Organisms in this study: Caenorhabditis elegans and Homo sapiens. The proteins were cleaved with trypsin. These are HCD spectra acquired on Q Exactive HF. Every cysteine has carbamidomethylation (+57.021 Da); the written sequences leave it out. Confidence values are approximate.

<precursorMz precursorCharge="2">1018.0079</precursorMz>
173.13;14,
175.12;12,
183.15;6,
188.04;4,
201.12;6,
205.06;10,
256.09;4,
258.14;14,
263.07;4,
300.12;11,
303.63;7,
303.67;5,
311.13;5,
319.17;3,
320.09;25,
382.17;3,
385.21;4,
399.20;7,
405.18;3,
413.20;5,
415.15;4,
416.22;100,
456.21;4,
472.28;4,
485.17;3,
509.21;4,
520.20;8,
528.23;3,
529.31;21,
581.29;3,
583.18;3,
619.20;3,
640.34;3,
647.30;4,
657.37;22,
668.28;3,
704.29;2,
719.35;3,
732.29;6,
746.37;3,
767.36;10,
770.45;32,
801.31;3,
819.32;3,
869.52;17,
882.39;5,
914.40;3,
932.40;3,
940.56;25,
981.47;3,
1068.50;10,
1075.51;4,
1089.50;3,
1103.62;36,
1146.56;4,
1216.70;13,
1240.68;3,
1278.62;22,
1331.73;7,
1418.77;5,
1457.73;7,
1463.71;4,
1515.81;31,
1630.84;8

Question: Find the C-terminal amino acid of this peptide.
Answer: R (arginine).

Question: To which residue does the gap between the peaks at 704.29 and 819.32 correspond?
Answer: A gap of 115.03 fits aspartate (D), residue mass 115.03.

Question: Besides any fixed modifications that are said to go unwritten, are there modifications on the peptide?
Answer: Yes (oxidation on M4).

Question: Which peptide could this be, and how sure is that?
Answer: SIGM[Oxidation]DPSDIYAVIQIPGSR
Confidence in the match: 99%

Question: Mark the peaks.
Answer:
* 175.12 = y1+
* 319.17 = y3+
* 416.22 = y4+
* 529.31 = y5+
* 657.37 = y6+
* 770.45 = y7+
* 869.52 = y8+
* 940.56 = y9+
* 1103.62 = y10+
* 1216.70 = y11+
* 1331.73 = y12+
* 1418.77 = y13+
* 1515.81 = y14+
* 1630.84 = y15+
* 201.12 = b2+
* 258.14 = b3+
* 405.18 = b4+
* 520.20 = b5+
* 704.29 = b7+
* 819.32 = b8+
* 932.40 = b9+
* 399.20 = y4-NH3+
* 640.34 = y6-NH3+
* 456.21 = b5-CH4SO+
* 801.31 = b8-H2O+
* 914.40 = b9-H2O+
* 173.13 = a2+
* 205.06 = GM[Oxidation] internal
* 263.07 = M[Oxidation]D internal
* 300.12 = DPS internal
* 320.09 = GM[Oxidation]D internal
* 413.20 = PSDI internal
* 415.15 = DPSD internal
* 647.30 = PSDIYA internal

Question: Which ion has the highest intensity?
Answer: Identity of m/z 416.22: y4+ - the last 4 residues (PGSR), charge 1+.

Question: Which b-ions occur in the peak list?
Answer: b2, b3, b4, b5, b7, b8 and b9.

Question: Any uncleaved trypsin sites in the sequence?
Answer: None were missed.